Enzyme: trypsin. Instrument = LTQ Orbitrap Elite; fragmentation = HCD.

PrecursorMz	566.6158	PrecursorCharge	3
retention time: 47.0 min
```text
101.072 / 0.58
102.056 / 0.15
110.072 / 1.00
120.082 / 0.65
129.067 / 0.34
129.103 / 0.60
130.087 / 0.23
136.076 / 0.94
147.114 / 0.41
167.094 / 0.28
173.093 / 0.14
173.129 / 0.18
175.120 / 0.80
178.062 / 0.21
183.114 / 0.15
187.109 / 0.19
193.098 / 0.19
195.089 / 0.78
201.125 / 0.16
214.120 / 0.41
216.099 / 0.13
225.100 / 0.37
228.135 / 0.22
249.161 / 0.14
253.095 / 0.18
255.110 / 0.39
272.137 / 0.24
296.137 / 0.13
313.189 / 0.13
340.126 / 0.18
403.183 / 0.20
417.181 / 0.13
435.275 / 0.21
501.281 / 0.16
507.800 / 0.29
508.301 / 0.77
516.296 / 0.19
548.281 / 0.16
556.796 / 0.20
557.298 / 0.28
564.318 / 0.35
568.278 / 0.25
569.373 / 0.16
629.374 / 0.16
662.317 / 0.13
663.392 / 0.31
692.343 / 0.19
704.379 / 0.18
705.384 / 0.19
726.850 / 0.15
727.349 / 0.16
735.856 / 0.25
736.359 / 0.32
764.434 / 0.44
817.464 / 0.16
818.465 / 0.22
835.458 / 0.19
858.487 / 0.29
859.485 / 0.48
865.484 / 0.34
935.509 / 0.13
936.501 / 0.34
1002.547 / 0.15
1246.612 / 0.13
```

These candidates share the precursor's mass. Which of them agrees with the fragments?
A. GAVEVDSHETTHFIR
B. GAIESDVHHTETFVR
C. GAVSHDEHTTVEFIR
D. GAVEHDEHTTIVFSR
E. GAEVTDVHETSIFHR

Best fit: C
Matching b and y ions: 5 for A, 2 for B, 13 for C, 4 for D and 2 for E.

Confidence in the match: 99%
Annotation: y1 at 175.120 | y3 at 435.275 | y4 at 564.318 | y5 at 663.392 | y6 at 764.434 | y7 at 865.484 | y8 at 1002.547 | y10 at 1246.612 | y11^2+ at 692.343 | y12^2+ at 735.856 | b2 at 129.067 | b3 at 228.135 | b8^2+ at 417.181 | y9-18^2+ at 557.298 | y12-18^2+ at 726.850 | y12-17^2+ at 727.349 | a2 at 101.072 | SHD internal at 340.126 | Imm-E at 102.056 | Imm-H at 110.072 | Imm-F at 120.082 | y12^2+ iso1 at 736.359